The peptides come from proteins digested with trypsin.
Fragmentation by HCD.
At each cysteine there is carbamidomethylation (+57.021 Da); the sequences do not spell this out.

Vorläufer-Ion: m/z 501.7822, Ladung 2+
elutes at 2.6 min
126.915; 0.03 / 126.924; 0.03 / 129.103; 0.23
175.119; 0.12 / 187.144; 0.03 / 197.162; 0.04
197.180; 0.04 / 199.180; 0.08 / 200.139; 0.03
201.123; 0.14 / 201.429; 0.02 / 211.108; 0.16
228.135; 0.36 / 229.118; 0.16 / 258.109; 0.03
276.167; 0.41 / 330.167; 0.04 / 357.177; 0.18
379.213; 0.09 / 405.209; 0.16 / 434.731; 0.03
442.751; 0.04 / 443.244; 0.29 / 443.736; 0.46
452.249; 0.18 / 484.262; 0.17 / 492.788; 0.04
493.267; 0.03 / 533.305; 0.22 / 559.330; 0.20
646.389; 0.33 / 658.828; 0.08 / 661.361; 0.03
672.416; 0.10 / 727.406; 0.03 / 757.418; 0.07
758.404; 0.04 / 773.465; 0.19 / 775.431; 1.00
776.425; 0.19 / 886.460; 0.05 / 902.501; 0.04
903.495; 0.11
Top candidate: VQELKETR
Conf.: 0.99
PTMs: none
Chemical formula: C42H75N13O15
Calculated mass: 1001.5506 Da
Precursor error: -0.7 ppm
Share of listed intensity explained: 69%
Bond coverage: 7 of 7
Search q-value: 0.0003
Residues whose order the peaks leave open: none
Fragment annotation:
m/z 175.12: y1
m/z 200.14: a2
m/z 211.11: b2-NH3
m/z 228.14: b2
m/z 258.11: int QE
m/z 276.17: y2
m/z 357.18: b3
m/z 379.21: y6-H2O^2+
m/z 405.21: y3
m/z 443.24: y7-H2O^2+
m/z 443.74: y7-NH3^2+
m/z 452.25: y7^2+
m/z 493.27: precursor-NH3^2+
m/z 533.31: y4
m/z 646.39: y5
m/z 727.41: b6
m/z 757.42: y6-H2O
m/z 758.40: y6-NH3
m/z 775.43: y6
m/z 886.46: y7-NH3
m/z 903.50: y7